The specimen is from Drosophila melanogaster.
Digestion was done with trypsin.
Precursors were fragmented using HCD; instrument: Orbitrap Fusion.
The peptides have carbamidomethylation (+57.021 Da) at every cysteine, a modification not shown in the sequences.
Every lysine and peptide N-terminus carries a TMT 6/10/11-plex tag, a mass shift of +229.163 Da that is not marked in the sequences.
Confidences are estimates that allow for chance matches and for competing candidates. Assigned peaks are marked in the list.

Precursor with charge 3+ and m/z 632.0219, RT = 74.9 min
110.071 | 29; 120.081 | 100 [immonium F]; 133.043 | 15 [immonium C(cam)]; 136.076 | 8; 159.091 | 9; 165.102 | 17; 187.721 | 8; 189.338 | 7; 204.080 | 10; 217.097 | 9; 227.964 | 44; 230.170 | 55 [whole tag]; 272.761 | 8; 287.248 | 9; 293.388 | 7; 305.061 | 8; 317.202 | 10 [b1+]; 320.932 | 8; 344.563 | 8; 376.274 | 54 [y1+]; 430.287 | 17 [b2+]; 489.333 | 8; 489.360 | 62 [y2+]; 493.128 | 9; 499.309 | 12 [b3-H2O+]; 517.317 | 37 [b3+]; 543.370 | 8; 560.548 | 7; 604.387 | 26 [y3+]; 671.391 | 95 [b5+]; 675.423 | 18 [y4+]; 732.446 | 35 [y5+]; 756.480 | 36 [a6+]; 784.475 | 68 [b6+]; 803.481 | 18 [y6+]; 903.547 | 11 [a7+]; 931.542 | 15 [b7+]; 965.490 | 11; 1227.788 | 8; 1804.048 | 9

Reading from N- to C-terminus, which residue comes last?
The residue is lysine (K).

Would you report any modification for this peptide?
No.

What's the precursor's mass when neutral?
1893.044 Da, found by subtracting 1.00728 from the m/z and multiplying the difference by 3.

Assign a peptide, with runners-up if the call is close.
SLSPGIFCAGADLK, probability 0.99

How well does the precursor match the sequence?
The theoretical value, m/z 632.0218, yields a relative error of +0.2 ppm.

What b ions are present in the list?
b1, b2, b3, b5, b6 and b7.

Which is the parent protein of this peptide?
SD19268p (Dmel\CG8778, A1Z934), residues 91 to 104.

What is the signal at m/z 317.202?
m/z 317.202 is b1+: the first residue (S), charge 1+.